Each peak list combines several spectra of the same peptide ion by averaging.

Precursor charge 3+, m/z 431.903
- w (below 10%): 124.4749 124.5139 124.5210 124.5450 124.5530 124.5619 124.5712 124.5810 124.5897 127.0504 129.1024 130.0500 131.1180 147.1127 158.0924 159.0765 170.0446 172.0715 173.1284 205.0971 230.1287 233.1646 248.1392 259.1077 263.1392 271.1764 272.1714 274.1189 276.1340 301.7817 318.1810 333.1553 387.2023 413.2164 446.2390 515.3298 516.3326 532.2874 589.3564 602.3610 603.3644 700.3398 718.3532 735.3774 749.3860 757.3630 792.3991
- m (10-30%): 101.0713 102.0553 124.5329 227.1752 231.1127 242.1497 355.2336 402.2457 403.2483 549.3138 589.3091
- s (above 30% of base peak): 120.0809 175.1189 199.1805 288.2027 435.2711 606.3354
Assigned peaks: {"101.0713": "immonium Q", "102.0553": "immonium E", "120.0809": "immonium F", "158.0924": "y1-NH3", "172.0715": "int GN", "175.1189": "y1", "199.1805": "a2", "205.0971": "int FG", "227.1752": "b2", "242.1497": "int IQ", "248.1392": "int QF-CO", "271.1764": "y2-NH3", "276.1340": "int QF", "288.2027": "y2", "333.1553": "int QFG", "355.2336": "b3", "435.2711": "y3", "446.2390": "int IQFG", "532.2874": "y4-NH3", "549.3138": "y4", "589.3091": "y5-NH3", "606.3354": "y5", "718.3532": "y6-NH3", "735.3774": "y6", "792.3991": "y7"}
Rank 1: IIQFGEGNFLR, very strong
Mods: none
Formula: C60H92N16O16
Matched intensity: 66%
Order not shown by the fragments: none

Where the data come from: Taxon: Escherichia coli. Tandem mass spectra were obtained by HCD.